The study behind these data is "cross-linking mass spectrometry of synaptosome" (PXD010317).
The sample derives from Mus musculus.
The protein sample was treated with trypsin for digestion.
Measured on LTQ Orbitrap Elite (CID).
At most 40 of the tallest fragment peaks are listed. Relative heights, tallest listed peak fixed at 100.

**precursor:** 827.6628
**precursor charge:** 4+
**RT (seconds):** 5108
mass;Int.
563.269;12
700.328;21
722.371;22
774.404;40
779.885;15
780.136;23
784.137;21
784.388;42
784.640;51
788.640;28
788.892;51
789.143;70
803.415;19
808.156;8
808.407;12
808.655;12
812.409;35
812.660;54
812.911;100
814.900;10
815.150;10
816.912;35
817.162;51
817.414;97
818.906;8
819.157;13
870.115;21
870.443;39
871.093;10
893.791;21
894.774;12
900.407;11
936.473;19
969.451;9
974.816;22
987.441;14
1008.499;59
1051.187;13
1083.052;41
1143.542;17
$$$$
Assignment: (+43.01)-LQTDQAEASRPQWGTQGDFNTTHPRPVVK (very low)
Peaks accounted for: 563.269 -> b10-H2O++; 700.328 -> b6+; 722.371 -> y19+++; 774.404 -> y20+++; 788.640 -> y28++++; 788.892 -> y28++++ iso1; 789.143 -> y28++++ iso2; 803.415 -> y21+++; 870.115 -> y23+++; 870.443 -> y23+++ iso1; 893.791 -> y24+++; 900.407 -> b8+; 936.473 -> y25+++; 974.816 -> y26+++; 987.441 -> b9+; 1008.499 -> y27+++; 1051.187 -> y28+++; 1083.052 -> y19++; 1143.542 -> b10+